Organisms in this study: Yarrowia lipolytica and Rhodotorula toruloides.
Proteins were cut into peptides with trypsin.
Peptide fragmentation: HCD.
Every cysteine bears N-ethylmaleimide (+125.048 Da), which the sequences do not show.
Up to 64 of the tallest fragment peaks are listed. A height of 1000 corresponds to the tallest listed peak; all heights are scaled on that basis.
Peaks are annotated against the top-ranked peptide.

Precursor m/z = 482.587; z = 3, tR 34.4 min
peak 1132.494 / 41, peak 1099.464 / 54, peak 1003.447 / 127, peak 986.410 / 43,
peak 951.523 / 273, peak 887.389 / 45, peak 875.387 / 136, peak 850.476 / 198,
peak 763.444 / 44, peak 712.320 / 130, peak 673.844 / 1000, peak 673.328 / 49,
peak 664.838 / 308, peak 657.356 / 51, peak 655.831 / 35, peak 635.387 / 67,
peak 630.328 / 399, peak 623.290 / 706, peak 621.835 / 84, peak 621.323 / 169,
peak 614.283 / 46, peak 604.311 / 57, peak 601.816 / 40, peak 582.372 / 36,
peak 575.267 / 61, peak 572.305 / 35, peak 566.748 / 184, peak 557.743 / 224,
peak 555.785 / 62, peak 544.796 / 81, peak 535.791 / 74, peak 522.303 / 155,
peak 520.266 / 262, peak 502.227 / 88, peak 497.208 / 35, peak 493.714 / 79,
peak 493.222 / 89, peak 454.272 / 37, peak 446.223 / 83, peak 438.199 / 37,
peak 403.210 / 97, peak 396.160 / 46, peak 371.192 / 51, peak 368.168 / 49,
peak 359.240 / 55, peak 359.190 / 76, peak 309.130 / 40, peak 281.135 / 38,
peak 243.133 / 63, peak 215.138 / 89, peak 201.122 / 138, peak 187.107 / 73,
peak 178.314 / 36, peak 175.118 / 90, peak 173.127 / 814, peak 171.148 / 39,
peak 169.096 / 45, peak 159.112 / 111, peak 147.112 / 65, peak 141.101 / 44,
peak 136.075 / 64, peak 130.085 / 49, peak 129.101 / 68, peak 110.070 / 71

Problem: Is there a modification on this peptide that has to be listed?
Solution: No modification to report.

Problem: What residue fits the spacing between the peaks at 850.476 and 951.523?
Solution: The spacing of 101.047 matches threonine (T), whose residue mass is 101.048.

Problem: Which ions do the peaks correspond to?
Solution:
175.118  y1 +R
359.240  y3 +AL
522.303  y4 +Y
635.387  y5 +L
763.444  y6 +Q
850.476  y7 +S
951.523  y8 +T
544.796  y9++ +H
601.816  y11++ +GG
630.328  y12++ +G
673.844  y13++ +S
187.107  b2 +VS
535.791  y9-H2O++
621.323  y12-H2O++
664.838  y13-H2O++
169.096  b2-H2O
159.112  a2
309.130  internal GGGH
110.070  imm H
136.075  imm Y

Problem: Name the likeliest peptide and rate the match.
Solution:
#1 VSGGGHTSQLYALR: 0.99

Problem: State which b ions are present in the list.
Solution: b2.

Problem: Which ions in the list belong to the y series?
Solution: y1, y3, y4, y5, y6, y7, y8, y9, y11, y12 and y13.

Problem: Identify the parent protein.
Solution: RHTO0S22e00452g1_1 (RHTO0S_22e00452g, A0A061BHV9, Rhodotorula toruloides), residues 78 to 91; the same sequence is also encoded elsewhere (other genes: 2).